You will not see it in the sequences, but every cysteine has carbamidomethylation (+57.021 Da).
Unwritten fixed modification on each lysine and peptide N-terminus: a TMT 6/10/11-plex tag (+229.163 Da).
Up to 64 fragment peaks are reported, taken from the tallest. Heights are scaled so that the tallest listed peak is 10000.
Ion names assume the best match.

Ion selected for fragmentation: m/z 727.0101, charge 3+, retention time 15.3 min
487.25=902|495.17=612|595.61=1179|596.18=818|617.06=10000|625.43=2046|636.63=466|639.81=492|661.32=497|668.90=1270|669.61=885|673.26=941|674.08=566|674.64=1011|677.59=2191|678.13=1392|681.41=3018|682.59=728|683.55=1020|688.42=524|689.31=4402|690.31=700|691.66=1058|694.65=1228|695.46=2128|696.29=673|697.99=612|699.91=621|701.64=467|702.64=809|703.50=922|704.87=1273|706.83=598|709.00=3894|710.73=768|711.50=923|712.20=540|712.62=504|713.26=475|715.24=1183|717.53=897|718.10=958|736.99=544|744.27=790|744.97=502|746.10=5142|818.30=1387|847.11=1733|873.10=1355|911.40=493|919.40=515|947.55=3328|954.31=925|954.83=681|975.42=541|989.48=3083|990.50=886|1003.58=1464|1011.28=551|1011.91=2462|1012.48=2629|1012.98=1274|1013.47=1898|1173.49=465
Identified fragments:
989.48 → y8
495.17 → y8^2
617.06 → y10^2 +SR
681.41 → y11^2 +E
746.10 → y12^2 +E
847.11 → y14^2 +SD
911.40 → y15^2 +E
487.25 → b2 +QE
689.31 → b4 +SD
818.30 → b5 +E
947.55 → b6 +E
596.18 → b8^2 +SR
873.10 → b13^2
954.31 → b14^2 +Y
690.31 → b4+i
990.50 → y8+i
Sequences that fit:
* QESDEESRPQNTNYPR | 99%
Mods: only the fixed ones
Formula: C86[13C]4H140N27[15N]O35
Mass error: -2.6 ppm
Share of listed intensity explained: 44%
Bonds covered: 8 of 15
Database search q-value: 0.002
Taxon: Mus musculus
Order not shown by the fragments: S3-D4, S7-R8, P9-N13, P15-R16

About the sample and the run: The sample was sourced from Mus musculus. Conditions of this sample: strain: embryonic stem cells; material: cells; extract: CAPTURE2.0 biotin pull-down (biotinylated dCas9 with MIR-targeting sgRNAs). Peptides were generated by digestion with trypsin. Acquired on Orbitrap Eclipse with CID. MS2 resolution: low (0.5 m/z tolerance).